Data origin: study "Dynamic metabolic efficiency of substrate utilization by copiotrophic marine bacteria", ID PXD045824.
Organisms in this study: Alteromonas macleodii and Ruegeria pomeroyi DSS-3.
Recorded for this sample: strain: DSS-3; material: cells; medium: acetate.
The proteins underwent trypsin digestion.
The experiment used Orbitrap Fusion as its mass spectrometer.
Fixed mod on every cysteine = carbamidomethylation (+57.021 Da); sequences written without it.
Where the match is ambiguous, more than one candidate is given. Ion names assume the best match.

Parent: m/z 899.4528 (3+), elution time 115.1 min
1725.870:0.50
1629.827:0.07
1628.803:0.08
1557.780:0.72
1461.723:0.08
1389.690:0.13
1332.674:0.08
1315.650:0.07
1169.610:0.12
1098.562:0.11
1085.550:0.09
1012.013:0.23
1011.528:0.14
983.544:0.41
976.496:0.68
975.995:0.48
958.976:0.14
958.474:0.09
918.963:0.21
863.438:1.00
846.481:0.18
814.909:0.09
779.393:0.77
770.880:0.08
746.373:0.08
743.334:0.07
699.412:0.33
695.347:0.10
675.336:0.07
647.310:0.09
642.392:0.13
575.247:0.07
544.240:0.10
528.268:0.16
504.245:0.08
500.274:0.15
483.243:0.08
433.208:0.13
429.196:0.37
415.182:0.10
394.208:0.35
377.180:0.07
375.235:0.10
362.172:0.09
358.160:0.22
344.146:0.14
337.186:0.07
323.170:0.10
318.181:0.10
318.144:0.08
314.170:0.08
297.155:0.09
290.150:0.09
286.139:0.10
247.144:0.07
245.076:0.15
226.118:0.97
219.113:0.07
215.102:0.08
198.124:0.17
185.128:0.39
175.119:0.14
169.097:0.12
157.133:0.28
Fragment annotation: 175.119 y1, 375.235 y3, 642.392 y6, 699.412 y7, 846.481 y8, 983.544 y9, 1098.562 y10, 1169.610 y11, 1332.674 y12, 1389.690 y13, 695.347 y13++, 1557.780 y15, 779.393 y15++, 1628.803 y16, 814.909 y16++, 1725.870 y17, 863.438 y17++, 975.995 y19++, 185.128 b2, 314.170 b3, 429.196 b4, 528.268 b5, 675.336 b6, 746.373 b7, 1315.650 y12-NH3, 770.880 y15-NH3++, 918.963 y18-NH3++, 157.133 a2, 500.274 a5, 169.097 int AP, 198.124 int PQ-CO, 215.102 int DV, 219.113 int FA, 226.118 int PQ, 245.076 int ED, 247.144 int VF, 297.155 int APQ, 318.181 int VFA, 323.170 int PQP, 337.186 int PAPA, 344.146 int EDV, 358.160 int LED, 362.172 int DVF, 394.208 int APQP, 433.208 int DVFA, 575.247 int PAGYAD, 976.496 y19++ isotope
Sequence: ALEDVFAPQPAPAGYADHFGPGLSLR
Probability: 0.99
Lower-ranked matches: none close
Molecular formula: C124H182N32O36 | Bonds covered: 19 of 25 | From protein: Esterase, putative (SPO1728, Q5LSN7) | Location: 197-222 | Organism: Ruegeria pomeroyi | Neutral mass: 2695.337 Da | Order taken from the database: A1-L2, P8-Q9, P12-A13, P21-L23, S24-L25